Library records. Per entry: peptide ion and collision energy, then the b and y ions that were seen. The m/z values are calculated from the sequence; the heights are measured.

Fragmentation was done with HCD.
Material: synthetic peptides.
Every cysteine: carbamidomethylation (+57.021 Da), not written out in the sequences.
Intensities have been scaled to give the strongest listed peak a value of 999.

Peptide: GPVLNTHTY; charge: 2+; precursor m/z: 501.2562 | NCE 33
155.081 999 b2
182.081 90 y1
254.150 340 b3
283.129 80 y2
367.234 30 b4
420.188 210 y3
472.745 90 y8^2
521.235 90 y4
635.278 240 y5
719.383 20 b7
748.362 480 y6
847.431 220 y7

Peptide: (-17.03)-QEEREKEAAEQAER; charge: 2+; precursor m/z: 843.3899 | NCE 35
175.119 999 y1
241.082 90 b2
375.199 110 y3
503.257 390 y4
526.226 180 b4
655.268 200 b5
656.294 120 b11^2
658.831 450 y11^2
703.337 220 y6
723.353 749 y12^2
774.374 559 y7
783.363 190 b6
903.417 330 y8
912.406 260 b7
983.443 110 b8
1031.512 390 y9
1054.480 100 b9
1160.554 250 y10
1183.523 380 b10
1311.581 160 b11
1511.661 310 b13

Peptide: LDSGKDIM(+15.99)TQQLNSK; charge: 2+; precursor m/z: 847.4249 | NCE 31
147.113 100 y1
229.118 120 b2
234.145 250 y2
348.188 350 y3
373.172 30 b4
461.272 230 y4
501.267 200 b5
589.330 160 y5
616.294 260 b6
617.293 120 b11^2
661.343 90 y11^2
673.835 30 b12^2
689.853 220 y12^2
717.389 90 y6
729.378 250 b7
733.369 999 y13^2
774.372 40 b14^2
790.883 230 y14^2
818.437 260 y7
876.413 90 b8
965.472 270 y8
977.461 30 b9
1078.556 190 y9
1105.519 70 b10
1193.583 380 y10
1233.578 90 b11
1346.662 70 b12

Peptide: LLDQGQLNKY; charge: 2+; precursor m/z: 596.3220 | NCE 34
182.081 220 y1
227.175 729 b2
310.176 500 y2
342.202 60 b3
424.219 430 y3
425.725 20 y7^2
470.261 40 b4
483.238 20 y8^2
527.282 20 b5
537.303 270 y4
539.780 80 y9^2
655.341 50 b6
665.362 50 y5
722.383 460 y6
850.442 170 y7
965.469 999 y8
1078.553 210 y9

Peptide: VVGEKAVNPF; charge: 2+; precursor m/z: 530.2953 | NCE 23
199.144 500 b2
256.166 30 b3
263.139 999 y2
377.182 120 y3
385.208 20 b4
399.229 120 b8^2
431.227 10 y8^2
447.756 70 b9^2
480.761 50 y9^2
513.303 20 b5
584.340 30 b6
675.382 40 y6
683.409 150 b7
797.452 809 b8
804.425 10 y7
861.446 889 y8
960.515 70 y9

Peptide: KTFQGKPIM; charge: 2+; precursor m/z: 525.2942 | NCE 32
150.058 317 y1
230.150 219 b2
263.142 171 y2
345.700 24 b6^2
360.195 804 y3
377.218 73 b3
394.227 341 b7^2
410.723 49 y7^2
450.769 463 b8^2
461.247 244 y8^2
505.277 219 b4
545.312 341 y5
562.298 292 b5
673.370 268 y6
690.393 999 b6
787.446 73 b7
820.439 487 y7
900.530 146 b8
921.486 414 y8

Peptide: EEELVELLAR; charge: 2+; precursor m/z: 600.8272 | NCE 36
175.119 220 y1
246.156 150 y2
259.092 210 b2
359.240 170 y3
388.135 150 b3
472.324 370 y4
501.219 20 b4
601.367 999 y5
700.435 809 y6
813.519 320 y7
942.562 270 y8
1071.604 10 y9

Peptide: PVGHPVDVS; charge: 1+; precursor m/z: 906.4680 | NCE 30
197.128 60 b2
254.150 40 b3
391.209 999 b4
488.262 120 b5
516.266 420 y5
587.330 180 b6
653.325 70 y6
702.357 360 b7
710.347 130 y7
801.425 330 b8
809.415 50 y8

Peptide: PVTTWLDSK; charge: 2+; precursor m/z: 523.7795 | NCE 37
147.113 200 y1
197.128 629 b2
234.145 999 y2
298.176 190 b3
349.172 589 y3
399.224 70 b4
462.256 460 y4
585.303 20 b5
648.335 390 y5
749.383 240 y6
850.430 789 y7
949.499 240 y8

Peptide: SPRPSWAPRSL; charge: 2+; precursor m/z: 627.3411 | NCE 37
132.102 80 y1
185.092 140 b2
219.134 110 y2
341.193 300 b3
472.288 160 y4
518.278 180 b9^2
535.299 110 y9^2
543.325 130 y5
583.825 110 y10^2
711.357 120 b6
729.404 100 y6
782.394 500 b7
816.436 90 y7
913.489 999 y8

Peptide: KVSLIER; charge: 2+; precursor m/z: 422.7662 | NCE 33
175.119 360 y1
228.171 40 b2
304.162 40 y2
417.246 60 y3
530.330 80 y4
617.362 999 y5
716.430 490 y6